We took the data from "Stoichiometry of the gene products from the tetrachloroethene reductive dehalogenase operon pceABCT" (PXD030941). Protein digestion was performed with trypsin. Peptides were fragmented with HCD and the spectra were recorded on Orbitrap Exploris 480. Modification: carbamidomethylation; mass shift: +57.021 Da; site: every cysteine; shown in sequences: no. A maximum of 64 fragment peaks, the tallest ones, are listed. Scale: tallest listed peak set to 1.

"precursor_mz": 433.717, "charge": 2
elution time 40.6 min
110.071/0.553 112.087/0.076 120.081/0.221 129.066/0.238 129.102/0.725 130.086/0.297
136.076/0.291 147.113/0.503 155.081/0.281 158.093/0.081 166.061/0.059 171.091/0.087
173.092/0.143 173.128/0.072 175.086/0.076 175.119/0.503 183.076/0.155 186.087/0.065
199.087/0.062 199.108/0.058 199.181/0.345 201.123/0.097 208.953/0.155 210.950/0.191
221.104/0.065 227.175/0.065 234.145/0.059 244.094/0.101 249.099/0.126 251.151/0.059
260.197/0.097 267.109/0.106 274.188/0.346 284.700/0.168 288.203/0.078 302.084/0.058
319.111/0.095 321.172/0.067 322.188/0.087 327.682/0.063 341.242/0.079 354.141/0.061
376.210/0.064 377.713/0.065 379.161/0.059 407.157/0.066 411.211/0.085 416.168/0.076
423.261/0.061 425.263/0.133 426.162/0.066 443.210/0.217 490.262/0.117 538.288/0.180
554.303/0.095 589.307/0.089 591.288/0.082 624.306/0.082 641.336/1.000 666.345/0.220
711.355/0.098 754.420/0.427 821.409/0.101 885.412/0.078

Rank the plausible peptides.
1. EAGADYIK 0.99

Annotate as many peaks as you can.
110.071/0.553 [?] 112.087/0.076 [?] 120.081/0.221 [?] 129.066/0.238 [?] 129.102/0.725 [y1-H2O] 130.086/0.297 [y1-NH3]
136.076/0.291 [immonium Y] 147.113/0.503 [y1] 155.081/0.281 [?] 158.093/0.081 [?] 166.061/0.059 [?] 171.091/0.087 [?]
173.092/0.143 [a2] 173.128/0.072 [?] 175.086/0.076 [?] 175.119/0.503 [?] 183.076/0.155 [b2-H2O] 186.087/0.065 [?]
199.087/0.062 [?] 199.108/0.058 [?] 199.181/0.345 [?] 201.123/0.097 [?] 208.953/0.155 [?] 210.950/0.191 [?]
221.104/0.065 [?] 227.175/0.065 [?] 234.145/0.059 [?] 244.094/0.101 [?] 249.099/0.126 [?] 251.151/0.059 [?]
260.197/0.097 [y2] 267.109/0.106 [?] 274.188/0.346 [?] 284.700/0.168 [?] 288.203/0.078 [?] 302.084/0.058 [?]
319.111/0.095 [?] 321.172/0.067 [?] 322.188/0.087 [?] 327.682/0.063 [?] 341.242/0.079 [?] 354.141/0.061 [?]
376.210/0.064 [?] 377.713/0.065 [?] 379.161/0.059 [?] 407.157/0.066 [?] 411.211/0.085 [?] 416.168/0.076 [?]
423.261/0.061 [y3] 425.263/0.133 [?] 426.162/0.066 [b5-H2O] 443.210/0.217 [?] 490.262/0.117 [?] 538.288/0.180 [y4]
554.303/0.095 [?] 589.307/0.089 [?] 591.288/0.082 [?] 624.306/0.082 [?] 641.336/1.000 [?] 666.345/0.220 [y6]
711.355/0.098 [?] 754.420/0.427 [?] 821.409/0.101 [?] 885.412/0.078 [?]
Looks chimeric with: ILSEHLR (2+, m/z 434.26): y1 175.119, b2 227.175, y2 288.203, y3 425.263, y4 554.303, y5 641.336, y6 754.420